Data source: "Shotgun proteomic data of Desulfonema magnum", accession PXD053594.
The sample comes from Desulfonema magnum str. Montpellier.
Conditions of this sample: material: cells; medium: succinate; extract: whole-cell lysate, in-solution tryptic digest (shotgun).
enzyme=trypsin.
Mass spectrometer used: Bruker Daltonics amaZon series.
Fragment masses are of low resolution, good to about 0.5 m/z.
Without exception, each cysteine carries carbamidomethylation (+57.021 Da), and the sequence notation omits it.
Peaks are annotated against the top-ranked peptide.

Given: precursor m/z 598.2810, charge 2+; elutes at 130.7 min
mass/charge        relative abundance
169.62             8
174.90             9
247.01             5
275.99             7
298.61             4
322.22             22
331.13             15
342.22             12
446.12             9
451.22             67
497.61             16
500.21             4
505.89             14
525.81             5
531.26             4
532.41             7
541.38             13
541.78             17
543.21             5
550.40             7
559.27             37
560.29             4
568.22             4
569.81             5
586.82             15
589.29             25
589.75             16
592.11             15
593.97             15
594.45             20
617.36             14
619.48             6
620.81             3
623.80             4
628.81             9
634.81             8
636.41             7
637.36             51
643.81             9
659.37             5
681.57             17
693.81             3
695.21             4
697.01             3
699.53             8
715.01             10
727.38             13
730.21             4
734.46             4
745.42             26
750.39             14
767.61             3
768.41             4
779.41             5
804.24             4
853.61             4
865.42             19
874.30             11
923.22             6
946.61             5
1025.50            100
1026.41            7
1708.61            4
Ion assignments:
- y2 +FR, 322.22
- y3 +E, 451.22
- y4 +W, 637.36
- y5 +L, 750.39
- y6 +D, 865.42
- y7 +C, 1025.50
- y8^2+ +L, 569.81
- b3 +GLC, 331.13
- b4 +D, 446.12
- b5 +L, 559.27
- b6 +W, 745.42
- b7 +E, 874.30
- b5-H2O, 541.38
- b6-H2O, 727.38
- a5, 531.26
- precursor-H2O^2+, 589.29
- b5 M+1, 560.29
- y7 M+1, 1026.41
Shortlist:
1) GLCDLWEFR	very strong, 99%
Mods: only the fixed ones; Elemental formula: C54H78N14O15S; Monoisotopic mass: 1194.5492 Da; Mass error: -1.4 ppm; Intensity explained: 55%; Cleavages seen: 7 of 8; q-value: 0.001; Taxon: Desulfonema magnum; Observed mass: 1194.547 Da; Order not shown by the fragments: F8-R9